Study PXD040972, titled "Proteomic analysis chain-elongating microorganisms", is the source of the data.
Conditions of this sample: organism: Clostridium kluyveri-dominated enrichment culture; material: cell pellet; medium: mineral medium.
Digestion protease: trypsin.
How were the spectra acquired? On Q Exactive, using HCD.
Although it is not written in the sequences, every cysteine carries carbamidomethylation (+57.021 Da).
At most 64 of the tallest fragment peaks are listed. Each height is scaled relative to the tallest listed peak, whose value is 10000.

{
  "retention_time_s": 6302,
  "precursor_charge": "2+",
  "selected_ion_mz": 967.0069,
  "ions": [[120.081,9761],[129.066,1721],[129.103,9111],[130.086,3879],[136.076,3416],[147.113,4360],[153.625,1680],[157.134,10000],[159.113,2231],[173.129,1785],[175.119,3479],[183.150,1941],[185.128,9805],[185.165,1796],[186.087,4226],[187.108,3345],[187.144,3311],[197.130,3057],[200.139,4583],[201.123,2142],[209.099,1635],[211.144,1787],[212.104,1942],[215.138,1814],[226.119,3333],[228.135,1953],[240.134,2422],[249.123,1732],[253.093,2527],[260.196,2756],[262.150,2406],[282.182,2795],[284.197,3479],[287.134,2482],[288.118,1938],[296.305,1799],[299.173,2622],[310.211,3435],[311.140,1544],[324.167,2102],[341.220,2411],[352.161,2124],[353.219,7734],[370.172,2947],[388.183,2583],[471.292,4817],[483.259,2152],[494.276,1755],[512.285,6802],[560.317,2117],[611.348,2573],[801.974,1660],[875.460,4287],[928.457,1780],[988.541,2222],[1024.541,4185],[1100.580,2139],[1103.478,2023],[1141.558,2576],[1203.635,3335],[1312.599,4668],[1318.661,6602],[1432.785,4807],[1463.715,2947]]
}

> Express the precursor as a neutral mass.
Using (m/z − 1.00728) × 2, the mass is 1931.999 Da.

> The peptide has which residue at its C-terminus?
Residue: lysine (K).

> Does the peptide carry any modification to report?
No reportable modification.

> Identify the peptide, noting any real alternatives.
AIVSVTFDNEFVVHDIK, probability 99%

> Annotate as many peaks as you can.
147.113 -> y1, 260.196 -> y2, 512.285 -> y4, 611.348 -> y5, 1100.580 -> y9, 1463.715 -> y12, 185.128 -> b2, 284.197 -> b3, 129.103 -> y1-H2O, 130.086 -> y1-NH3, 494.276 -> y4-H2O, 353.219 -> b4-H2O, 157.134 -> a2, 352.161 -> int VHD, 120.081 -> immonium F

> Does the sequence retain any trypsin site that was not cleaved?
Count: 0.

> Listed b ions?
b2 and b3.

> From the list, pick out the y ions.
y1, y2, y4, y5, y9 and y12.